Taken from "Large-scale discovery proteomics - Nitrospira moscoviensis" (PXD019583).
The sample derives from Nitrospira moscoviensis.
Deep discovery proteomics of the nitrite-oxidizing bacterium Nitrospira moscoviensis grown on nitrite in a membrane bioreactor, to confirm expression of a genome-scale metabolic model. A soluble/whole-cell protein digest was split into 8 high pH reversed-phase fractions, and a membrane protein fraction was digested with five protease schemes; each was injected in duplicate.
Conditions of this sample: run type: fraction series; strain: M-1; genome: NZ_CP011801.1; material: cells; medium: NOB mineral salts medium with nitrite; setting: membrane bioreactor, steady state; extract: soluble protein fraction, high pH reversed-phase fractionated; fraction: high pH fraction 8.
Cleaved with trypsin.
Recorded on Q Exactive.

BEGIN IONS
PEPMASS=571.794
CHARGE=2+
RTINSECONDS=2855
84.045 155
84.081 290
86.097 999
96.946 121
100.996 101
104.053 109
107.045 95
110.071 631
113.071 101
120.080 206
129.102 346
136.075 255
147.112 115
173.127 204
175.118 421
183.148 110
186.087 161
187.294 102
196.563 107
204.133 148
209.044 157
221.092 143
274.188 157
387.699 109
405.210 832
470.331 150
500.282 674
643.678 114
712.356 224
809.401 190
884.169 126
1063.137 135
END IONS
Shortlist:
1. YGLPPDPVER	near certain, 99%
Modified residues: none; Formula: C52H79N13O16; Bond coverage: 5 of 9; Protein match: Transcription-repair-coupling factor (mfd, A0A0K2GJ73); Neutral mass: 1141.573 Da; Stretches of unproven order: Y1-G2, P5-D6, P7-E9
Matched peaks: 84.045 is Imm-E-H2O | 86.097 is Imm-L/I | 136.075 is Imm-Y | 175.118 is y(1) | 221.092 is b(2) | 405.210 is y(7)^2+ | 500.282 is y(4) | 712.356 is y(6) | 809.401 is y(7)